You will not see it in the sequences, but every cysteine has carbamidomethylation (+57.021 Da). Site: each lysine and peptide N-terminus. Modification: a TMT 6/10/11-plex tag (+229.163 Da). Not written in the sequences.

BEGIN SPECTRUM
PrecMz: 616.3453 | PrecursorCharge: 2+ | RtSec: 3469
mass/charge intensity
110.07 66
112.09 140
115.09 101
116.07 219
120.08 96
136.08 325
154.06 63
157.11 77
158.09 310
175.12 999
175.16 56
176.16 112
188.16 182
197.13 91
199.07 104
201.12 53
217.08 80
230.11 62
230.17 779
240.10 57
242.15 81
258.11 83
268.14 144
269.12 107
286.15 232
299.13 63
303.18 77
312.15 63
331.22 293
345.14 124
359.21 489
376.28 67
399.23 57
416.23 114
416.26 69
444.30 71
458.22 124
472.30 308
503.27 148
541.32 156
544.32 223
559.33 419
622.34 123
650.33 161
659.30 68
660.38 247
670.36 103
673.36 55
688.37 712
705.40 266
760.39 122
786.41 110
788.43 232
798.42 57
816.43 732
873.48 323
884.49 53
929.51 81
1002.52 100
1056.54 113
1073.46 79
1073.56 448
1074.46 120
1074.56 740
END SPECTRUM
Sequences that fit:
#1 ELSEQIQR (almost certain, 99%)
Modified residues: only the fixed ones
Molecular formula: C49[13C]4H91N14[15N]O18
Bonds covered: 7 of 7
Source protein: Ezrin (EZR, P15311)
Species: Homo sapiens
Assignments:
mz,ion
112.09,immonium R-NH3
157.11,y1-H2O+
158.09,y1-NH3+
175.12,y1+
199.07,int(SE-H2O)
201.12,int(LS)
217.08,int(SE)
230.11,int(EQ-CO)
230.17,intact tag
240.10,int(EQ-H2O)
242.15,int(QI)
258.11,int(EQ)
286.15,y2-NH3+
303.18,y2+
331.22,a1+
345.14,int(SEQ)
359.21,b1+
399.23,y3-NH3+
416.26,y3+
444.30,a2+
458.22,int(LSEQ)
472.30,b2+
541.32,b3-H2O+
544.32,y4+
559.33,b3+
660.38,a4+
670.36,b4-H2O+
673.36,y5+
688.37,b4+
760.39,y6+
788.43,a5+
798.42,b5-H2O+
816.43,b5+
873.48,y7+
929.51,b6+

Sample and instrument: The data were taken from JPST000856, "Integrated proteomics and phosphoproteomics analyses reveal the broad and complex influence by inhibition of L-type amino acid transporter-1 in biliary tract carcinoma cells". The sample comes from Homo sapiens. Digestion enzyme: trypsin. Spectra from Q Exactive.